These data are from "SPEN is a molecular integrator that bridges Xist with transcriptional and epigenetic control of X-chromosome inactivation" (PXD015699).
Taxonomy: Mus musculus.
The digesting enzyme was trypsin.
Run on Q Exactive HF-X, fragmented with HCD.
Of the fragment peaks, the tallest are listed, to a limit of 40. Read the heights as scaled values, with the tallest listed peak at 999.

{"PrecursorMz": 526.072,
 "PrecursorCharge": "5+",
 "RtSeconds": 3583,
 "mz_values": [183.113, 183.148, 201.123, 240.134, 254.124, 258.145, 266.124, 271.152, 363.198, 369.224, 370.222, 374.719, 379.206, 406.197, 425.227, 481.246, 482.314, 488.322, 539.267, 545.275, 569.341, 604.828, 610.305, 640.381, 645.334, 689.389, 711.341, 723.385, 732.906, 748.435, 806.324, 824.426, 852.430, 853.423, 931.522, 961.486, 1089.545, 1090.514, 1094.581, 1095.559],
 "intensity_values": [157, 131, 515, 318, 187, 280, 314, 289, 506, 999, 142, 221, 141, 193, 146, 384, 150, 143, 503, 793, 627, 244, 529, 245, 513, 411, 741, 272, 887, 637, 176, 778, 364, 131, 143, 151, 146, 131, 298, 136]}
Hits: {"NRPGNALEKEVESIGAHLNAYSTR": "very strong, 99%"}
Mods: none
Chemical formula: C111H180N36O38
Calculated mass: 2625.3259 Da
Share of listed intensity explained: 59%
Backbone bonds with an ion: 13 of 23
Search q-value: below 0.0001
Species: Mus musculus
Precursor neutral mass: 2625.324 Da
Order not fixed by the main ion series: N1-R2, P3-G4, K9-V11, S13-I14, G15-A16, N19-Y21, S22-R24
Assignments:
183.113 int(SI-18)
201.123 int(SI)
240.134 int(EK-18)
254.124 b2-17
258.145 int(EK)
266.124 int(GAH)
271.152 b2
363.198 y3
379.206 int(IGAH)
425.227 b4
481.246 y8^2
539.267 b5
545.275 y10^2
604.828 b11^2
610.305 b6
645.334 y12^2
711.341 y6
723.385 b7
824.426 y7
852.430 b8
961.486 y8
1089.545 y10